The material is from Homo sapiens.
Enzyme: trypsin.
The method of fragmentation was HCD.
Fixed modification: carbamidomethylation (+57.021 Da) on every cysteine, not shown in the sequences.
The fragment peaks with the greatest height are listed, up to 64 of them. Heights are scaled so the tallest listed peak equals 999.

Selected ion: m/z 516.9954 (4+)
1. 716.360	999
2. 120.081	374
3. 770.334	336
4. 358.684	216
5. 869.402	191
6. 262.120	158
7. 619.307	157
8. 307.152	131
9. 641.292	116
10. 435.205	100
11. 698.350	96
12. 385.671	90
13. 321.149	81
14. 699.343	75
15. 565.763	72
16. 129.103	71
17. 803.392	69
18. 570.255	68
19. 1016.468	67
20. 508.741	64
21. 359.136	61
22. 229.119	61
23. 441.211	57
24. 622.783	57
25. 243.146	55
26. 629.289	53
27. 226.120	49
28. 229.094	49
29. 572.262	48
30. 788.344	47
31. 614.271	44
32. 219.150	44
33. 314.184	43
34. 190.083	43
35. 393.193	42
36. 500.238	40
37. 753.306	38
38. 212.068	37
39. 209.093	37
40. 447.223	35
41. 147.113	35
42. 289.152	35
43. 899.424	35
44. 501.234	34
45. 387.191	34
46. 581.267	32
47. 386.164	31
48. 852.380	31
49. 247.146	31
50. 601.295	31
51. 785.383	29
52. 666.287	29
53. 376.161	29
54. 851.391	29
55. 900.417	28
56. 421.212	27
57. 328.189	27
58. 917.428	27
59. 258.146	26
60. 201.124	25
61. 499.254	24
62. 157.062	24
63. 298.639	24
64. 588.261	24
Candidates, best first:
1. NKADTEEVFNNSPTNQEK | high
Elemental formula: C85H133N25O35 | Monoisotopic mass: 2063.9396 Da | Intensity explained: 82% | From protein: Probable methyltransferase-like protein 25 (METTL25, Q8N6Q8) | Location: 254-271 | Neutral mass: 2063.952 Da | Order taken from the database: N1-K2, D4-E7, V8-N10, T14-E17
Annotated peaks: imm. F at 120.081, y1-H2O at 129.103, y1 at 147.113, int EV-CO at 201.124, int VF-CO at 219.150, b2-NH3 at 226.120, int NN at 229.094, int EV at 229.119, b2 at 243.146, int VF at 247.146, y2-H2O at 258.146, int FN at 262.120, b3 at 314.184, b6-H2O++ at 321.149, y6++ at 358.684, int FNN at 376.161, b7-H2O++ at 385.671, b7-NH3++ at 386.164, y3-NH3 at 387.191, y7-H2O++ at 393.193, b8-H2O++ at 435.205, int PTNQ at 441.211, y4-NH3 at 501.234, b9-H2O++ at 508.741, b10-H2O++ at 565.763, int PTNQE at 570.255, y10-NH3++ at 581.267, y5-H2O at 601.295, y5 at 619.307, b11-H2O++ at 622.783, b6-H2O at 641.292, y6-H2O at 698.350, y6 at 716.360, b7-H2O at 770.334, y7-H2O at 785.383, b7 at 788.344, y7 at 803.392, b8-H2O at 869.402, y8-H2O at 899.424, y8-NH3 at 900.417, y8 at 917.428, b9-H2O at 1016.468